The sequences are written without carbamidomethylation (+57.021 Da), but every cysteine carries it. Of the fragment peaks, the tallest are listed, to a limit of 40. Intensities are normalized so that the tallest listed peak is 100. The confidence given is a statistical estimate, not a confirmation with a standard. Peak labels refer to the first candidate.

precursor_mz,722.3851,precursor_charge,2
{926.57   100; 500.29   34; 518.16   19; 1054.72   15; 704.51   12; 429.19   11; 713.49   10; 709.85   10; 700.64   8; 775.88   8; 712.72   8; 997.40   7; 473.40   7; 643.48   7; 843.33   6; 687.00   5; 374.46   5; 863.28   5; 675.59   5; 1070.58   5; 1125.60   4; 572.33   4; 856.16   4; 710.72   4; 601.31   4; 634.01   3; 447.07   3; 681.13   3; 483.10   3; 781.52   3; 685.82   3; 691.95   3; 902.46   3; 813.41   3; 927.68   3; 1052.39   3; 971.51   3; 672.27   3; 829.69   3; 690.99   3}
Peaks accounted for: 473.40 (y4); 572.33 (y5 +V); 829.69 (y8 +GSL); 926.57 (y9 +P); 1054.72 (y11 +GA); 1125.60 (y12 +A); 643.48 (y13^2 +C); 687.00 (y14^2 +S); 447.07 (b5); 518.16 (b6 +A); 672.27 (b8 +PG); 971.51 (b11 +SLV); 1070.58 (b12 +V); 429.19 (b5-18); 500.29 (b6-18); 1052.39 (b12-18); 713.49 (precursor-18^2); 927.68 (y9 M+1)
Putative peptide: ASCAGAPGSLVVNLK
Conf.: 0.99
PTMs: only the fixed ones | Elemental formula: C61H106N18O20S | Observed mass: 1442.756 Da | Cleavage: one end was not made by the enzyme

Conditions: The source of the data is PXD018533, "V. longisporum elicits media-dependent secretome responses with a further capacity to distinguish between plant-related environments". Taxonomy: Verticillium longisporum. Conditions of this sample: strain: Vl43; material: culture supernatant (exoproteome); medium: simulated xylem medium; time: 4 days in test medium after 4 days pre-culture. The digestion used trypsin. Acquired on LTQ Orbitrap Velos with CID. Fragments were measured at unit resolution, so match them within 0.5 m/z.